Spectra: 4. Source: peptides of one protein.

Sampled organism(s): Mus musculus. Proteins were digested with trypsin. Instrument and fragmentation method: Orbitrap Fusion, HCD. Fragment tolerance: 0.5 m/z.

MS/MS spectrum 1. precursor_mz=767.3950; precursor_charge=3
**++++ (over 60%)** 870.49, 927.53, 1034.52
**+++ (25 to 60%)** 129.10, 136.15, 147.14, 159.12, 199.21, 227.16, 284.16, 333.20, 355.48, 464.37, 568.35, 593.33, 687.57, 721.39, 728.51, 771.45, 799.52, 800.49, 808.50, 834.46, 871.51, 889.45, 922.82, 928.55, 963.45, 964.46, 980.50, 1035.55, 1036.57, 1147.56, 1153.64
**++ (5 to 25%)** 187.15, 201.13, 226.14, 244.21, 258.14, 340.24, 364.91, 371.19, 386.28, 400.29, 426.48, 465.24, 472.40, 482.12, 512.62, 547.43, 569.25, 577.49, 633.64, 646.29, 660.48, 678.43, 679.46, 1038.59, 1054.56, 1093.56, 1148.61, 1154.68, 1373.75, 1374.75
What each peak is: {"y1+ +K": 147.14, "y2+ +W": 333.20, "y4+ +EM": 593.33, "y5+ +Q": 721.39, "y6+ +L": 834.46, "y7+ +E": 963.45, "y8+ +A": 1034.52, "y9+ +L": 1147.56, "y11+ +PE": 1373.75, "y11++": 687.57, "b3+ +QRT": 386.28, "b7+": 728.51, "b7++": 364.91, "b8+ +A": 799.52, "b8++": 400.29, "b9+ +A": 870.49, "b10+ +G": 927.53, "b11++ +P": 512.62, "b12+ +E": 1153.64, "b12++": 577.49, "y1-H2O+": 129.10, "y11-H2O++": 678.43, "b12-H2O++": 568.35, "b14-H2O++": 660.48, "a8+": 771.45, "b10++ or y3+": 464.37, "Imm-W": 159.12, "b8+ M+1": 800.49, "b9+ M+1": 871.51, "b10+ M+1": 928.55, "y7+ M+1": 964.46, "y8+ M+1": 1035.55, "y9+ M+1": 1148.61, "b12+ M+1": 1154.68, "y11+ M+1": 1374.75}
Proposed sequence: QRTLGTAAAGPELAELQEMWK - 98%

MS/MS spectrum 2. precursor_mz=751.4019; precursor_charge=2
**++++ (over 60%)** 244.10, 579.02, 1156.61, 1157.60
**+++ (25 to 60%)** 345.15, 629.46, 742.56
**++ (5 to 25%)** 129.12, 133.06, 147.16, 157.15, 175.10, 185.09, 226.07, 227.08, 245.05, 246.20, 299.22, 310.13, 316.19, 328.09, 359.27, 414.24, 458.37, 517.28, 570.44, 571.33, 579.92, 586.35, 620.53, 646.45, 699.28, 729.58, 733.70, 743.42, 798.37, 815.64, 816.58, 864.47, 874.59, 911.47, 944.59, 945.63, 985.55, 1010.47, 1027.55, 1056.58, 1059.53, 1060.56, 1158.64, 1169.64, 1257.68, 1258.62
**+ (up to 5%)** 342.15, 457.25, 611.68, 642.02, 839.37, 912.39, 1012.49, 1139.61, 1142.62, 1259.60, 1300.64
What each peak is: {"y1+ +R": 175.10, "y2+ +A": 246.20, "y5+ +AIS": 517.28, "y6+ +E": 646.45, "y8+ +DL": 874.59, "b2+ +LA": 185.09, "b9+": 985.55, "b10+ +A": 1056.58, "b11+ +I": 1169.64, "y3-NH3+": 316.19, "y9-H2O+": 1012.49, "y10-NH3+": 1142.62, "y10-H2O++": 571.33, "y12-NH3+": 1300.64, "b8-NH3+": 839.37, "parent-H2O++": 742.56}
Proposed sequence: LAGTERDLEAISAR - 99%

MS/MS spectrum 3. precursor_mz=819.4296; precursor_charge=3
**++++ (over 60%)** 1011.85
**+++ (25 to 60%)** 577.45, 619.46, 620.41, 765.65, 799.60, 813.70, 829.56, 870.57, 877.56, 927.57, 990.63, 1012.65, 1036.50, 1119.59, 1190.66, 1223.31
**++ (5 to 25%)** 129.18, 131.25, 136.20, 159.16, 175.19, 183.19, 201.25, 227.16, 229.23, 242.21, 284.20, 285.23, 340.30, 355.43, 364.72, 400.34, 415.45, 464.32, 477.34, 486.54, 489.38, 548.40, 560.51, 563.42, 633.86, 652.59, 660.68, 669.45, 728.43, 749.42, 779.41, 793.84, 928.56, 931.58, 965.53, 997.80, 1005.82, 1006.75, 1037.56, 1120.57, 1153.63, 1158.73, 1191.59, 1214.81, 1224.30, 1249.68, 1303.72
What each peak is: {"y1+ +R": 175.19, "y3+ +WK": 489.38, "y4+ +M": 620.41, "y5+ +E": 749.42, "y6+ +Q": 877.56, "y7+ +L": 990.63, "y8+ +E": 1119.59, "y8++": 560.51, "y9+ +A": 1190.66, "y10+ +L": 1303.72, "y10++": 652.59, "y12++ +PE": 765.65, "y13++ +G": 793.84, "y14++ +A": 829.56, "y19++": 1036.50, "b7+": 728.43, "b7++": 364.72, "b8+ +A": 799.60, "b8++": 400.34, "b9+ +A": 870.57, "b10+ +G": 927.57, "b10++": 464.32, "b12+ +PE": 1153.63, "b12++": 577.45, "b13++ +L": 633.86, "b14++ +A": 669.45, "parent-H2O+++": 813.70, "Imm-W": 159.16, "b10+ M+1": 928.56, "y8+ M+1": 1120.57, "y9+ M+1": 1191.59}
Proposed sequence: QRTLGTAAAGPELAELQEMWKR - 99%

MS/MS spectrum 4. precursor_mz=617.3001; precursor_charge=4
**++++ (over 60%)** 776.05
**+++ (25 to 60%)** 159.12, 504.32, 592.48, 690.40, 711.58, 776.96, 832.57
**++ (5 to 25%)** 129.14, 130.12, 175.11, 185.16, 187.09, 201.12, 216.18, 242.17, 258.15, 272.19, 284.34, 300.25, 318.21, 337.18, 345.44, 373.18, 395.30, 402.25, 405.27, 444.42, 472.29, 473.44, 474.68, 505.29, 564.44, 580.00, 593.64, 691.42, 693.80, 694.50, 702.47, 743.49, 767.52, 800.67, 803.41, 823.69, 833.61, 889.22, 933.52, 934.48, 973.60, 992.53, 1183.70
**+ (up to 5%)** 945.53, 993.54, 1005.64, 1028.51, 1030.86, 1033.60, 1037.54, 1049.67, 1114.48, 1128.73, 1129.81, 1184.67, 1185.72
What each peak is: {"y1+ +R": 175.11, "y3+ +TE": 405.27, "y4+ +V": 504.32, "y5+ +W": 690.40, "y6+ +L": 803.41, "y6++": 402.25, "b2+ +EQ": 258.15, "b3+ +H": 395.30, "b11++": 711.58, "b12++ +E": 776.05, "b13++ +I": 832.57, "b14++ +L": 889.22, "y12-H2O++": 743.49, "b7-H2O+": 945.53, "b11-H2O++": 702.47, "b13-H2O++": 823.69, "Imm-W": 159.12, "y5+ M+1": 691.42}
Proposed sequence: EQHQFHRDVEDEILWVTER - 99%

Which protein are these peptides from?
Spectrin beta chain (Sptbn2, Q68FG2).